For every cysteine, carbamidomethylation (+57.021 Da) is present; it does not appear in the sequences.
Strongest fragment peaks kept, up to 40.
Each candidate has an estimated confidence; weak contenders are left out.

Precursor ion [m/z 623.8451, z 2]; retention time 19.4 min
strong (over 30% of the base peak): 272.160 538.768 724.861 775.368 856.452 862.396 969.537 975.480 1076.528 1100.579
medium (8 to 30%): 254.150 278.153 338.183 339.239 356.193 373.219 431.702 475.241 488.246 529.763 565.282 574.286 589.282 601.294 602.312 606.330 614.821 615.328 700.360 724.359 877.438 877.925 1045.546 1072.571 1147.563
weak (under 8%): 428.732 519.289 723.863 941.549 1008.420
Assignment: INRLETELMK (90%)
Modifications: none
Formula: C53H95N15O17S
Calculated monoisotopic mass: 1245.6751 Da
Precursor mass error: +0.4 ppm
Explained intensity: 19%
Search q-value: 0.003
Species: Myxococcus xanthus
Measured neutral mass: 1245.676 Da
Fragment assignments:
y2: 278.153
b7^2: 428.732
prec-NH3^2: 615.328
b7: 856.452
a8: 941.549
b8: 969.537
b9: 1100.579

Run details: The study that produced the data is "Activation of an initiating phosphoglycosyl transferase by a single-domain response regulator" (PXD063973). Taxonomy: Myxococcus xanthus DK 1622. Conditions of this sample: strain: DK1622 background; material: cells. Protein cleavage by trypsin. Measured on Orbitrap Exploris 480 (HCD).